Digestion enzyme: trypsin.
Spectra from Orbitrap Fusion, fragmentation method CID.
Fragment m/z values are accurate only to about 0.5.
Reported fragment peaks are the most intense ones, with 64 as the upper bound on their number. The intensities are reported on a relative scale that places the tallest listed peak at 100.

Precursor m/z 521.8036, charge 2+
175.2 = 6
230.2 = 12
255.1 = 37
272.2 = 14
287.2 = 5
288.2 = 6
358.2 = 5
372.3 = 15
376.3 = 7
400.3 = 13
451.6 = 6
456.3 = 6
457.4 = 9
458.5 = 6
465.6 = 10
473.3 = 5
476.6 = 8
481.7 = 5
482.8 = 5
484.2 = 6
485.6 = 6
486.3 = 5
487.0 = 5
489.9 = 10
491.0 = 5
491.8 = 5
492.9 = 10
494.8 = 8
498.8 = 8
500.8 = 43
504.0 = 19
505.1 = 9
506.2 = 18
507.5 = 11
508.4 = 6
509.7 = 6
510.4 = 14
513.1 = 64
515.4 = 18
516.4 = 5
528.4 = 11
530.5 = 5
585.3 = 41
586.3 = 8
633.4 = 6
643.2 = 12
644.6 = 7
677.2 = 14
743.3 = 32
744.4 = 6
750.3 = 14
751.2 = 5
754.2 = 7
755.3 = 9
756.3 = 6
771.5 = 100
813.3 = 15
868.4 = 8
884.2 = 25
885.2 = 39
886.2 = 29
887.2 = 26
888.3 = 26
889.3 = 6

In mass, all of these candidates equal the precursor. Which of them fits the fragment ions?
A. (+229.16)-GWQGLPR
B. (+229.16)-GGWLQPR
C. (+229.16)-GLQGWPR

Answer: C
The matched b and y ions number 7 for A, 10 for B and 12 for C.

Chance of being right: 98%
What each peak is: {"y1+": 175.2, "y2+": 272.2, "b1+": 287.2, "a2+": 372.3, "b2+": 400.3, "b3-H2O+": 510.4, "precursor-H2O++": 513.1, "y4+": 515.4, "y4+ M+1": 516.4, "b3+": 528.4, "b4+": 585.3, "b4+ M+1": 586.3, "y5+": 643.2, "b5+": 771.5, "b6+": 868.4}